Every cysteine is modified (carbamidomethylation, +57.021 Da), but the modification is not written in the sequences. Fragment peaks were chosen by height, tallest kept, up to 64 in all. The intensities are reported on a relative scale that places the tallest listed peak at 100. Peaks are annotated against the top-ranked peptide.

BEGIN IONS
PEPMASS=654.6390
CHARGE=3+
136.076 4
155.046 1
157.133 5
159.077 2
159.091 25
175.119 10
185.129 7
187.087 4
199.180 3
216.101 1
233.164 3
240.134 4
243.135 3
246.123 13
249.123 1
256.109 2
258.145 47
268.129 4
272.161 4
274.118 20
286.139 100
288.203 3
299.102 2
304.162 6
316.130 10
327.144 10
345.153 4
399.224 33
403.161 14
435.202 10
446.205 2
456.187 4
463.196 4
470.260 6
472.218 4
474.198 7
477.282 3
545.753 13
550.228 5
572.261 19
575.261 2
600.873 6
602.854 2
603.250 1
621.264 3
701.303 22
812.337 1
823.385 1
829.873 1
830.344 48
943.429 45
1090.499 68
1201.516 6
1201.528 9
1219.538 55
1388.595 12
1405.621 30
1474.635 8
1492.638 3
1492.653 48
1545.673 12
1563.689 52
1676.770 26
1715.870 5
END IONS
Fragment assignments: 155.046: b2-H2O | 157.133: LA-CO internal | 159.077: AS internal | 159.091: imm. W | 175.119: y1 | 185.129: LA internal | 243.135: LE internal | 246.123: SW-CO internal | 256.109: SW-H2O internal | 258.145: a3 | 268.129: b3-H2O | 272.161: LAS internal | 274.118: SW internal | 286.139: b3 | 304.162: y2 | 316.130: WE internal | 327.144: ASW-H2O internal | 345.153: ASW internal | 399.224: b4 | 403.161: SWE internal | 435.202: y3 | 463.196: WEF internal | 470.260: b5 | 472.218: y7^2+ | 474.198: ASWE internal | 545.753: y8^2+ | 550.228: SWEF internal | 572.261: y4 | 701.303: y5 | 812.337: y6-H2O | 829.873: b14^2+ | 830.344: y6 | 943.429: y7 | 1090.499: y8 | 1201.528: y9-H2O | 1219.538: y9 | 1388.595: y10-NH3 | 1405.621: y10 | 1474.635: y11-H2O | 1492.653: y11 | 1545.673: y12-H2O | 1563.689: y12 | 1676.770: y13
Top candidate: [Formyl]-SGLLASWEFLEEHMER
Probability: 0.75
Runners-up: S[Formyl]GLLASWEFLEEHMER - 0.15
Too few site-determining ions to place the modification firmly.
Neutral mass: 1960.895 Da

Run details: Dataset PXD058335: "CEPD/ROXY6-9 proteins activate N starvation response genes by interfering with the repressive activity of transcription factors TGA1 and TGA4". Derived from Arabidopsis thaliana. Cleavage enzyme: trypsin. The peptides were measured on Q Exactive HF. The software merged each recognised isotope cluster into one peak at charge 1.